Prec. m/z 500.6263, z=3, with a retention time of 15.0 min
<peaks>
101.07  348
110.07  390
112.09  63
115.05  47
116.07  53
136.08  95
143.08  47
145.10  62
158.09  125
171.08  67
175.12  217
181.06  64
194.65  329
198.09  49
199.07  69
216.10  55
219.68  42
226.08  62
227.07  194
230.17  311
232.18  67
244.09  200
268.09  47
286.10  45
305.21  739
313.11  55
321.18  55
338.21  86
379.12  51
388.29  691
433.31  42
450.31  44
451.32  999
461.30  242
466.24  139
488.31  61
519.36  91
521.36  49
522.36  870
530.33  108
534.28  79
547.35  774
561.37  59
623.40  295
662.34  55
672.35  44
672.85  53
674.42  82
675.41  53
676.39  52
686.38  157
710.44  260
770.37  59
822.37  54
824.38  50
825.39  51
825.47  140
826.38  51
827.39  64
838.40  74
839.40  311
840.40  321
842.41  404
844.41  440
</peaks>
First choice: NK[+304.2071]QDSTAK[+304.2071] (99%)
Modifications: a TMTpro tag on K2 and a TMTpro tag on K8
Elemental formula: C51[13C]14H112N14[15N]4O21
Mass error: -2.0 ppm
Neutral mass: 1498.857 Da
Residues whose order the peaks leave open: N1-K2
Peak annotations: y1 = 451.32, y2 = 522.36, y3 = 623.40, y4 = 710.44, b2 = 547.35, b3 = 675.41, b3++ = 338.21, y1-H2O = 433.31, b2-NH3 = 530.33, a2 = 519.36, int. K[+304.2071]QD = 676.39, imm(Q) = 101.07, cleaved tag = 305.21

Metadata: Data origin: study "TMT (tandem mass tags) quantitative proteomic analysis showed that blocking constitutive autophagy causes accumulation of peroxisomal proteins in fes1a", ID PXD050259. The sample analysed here came from Arabidopsis thaliana. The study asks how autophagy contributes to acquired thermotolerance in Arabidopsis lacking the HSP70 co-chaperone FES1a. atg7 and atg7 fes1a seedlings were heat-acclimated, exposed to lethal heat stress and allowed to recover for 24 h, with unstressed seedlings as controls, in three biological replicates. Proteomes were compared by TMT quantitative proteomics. The sample: material: seedlings; medium: MS solid medium. Digestion: trypsin. Mass spectrometer Q Exactive HF, fragmentation HCD.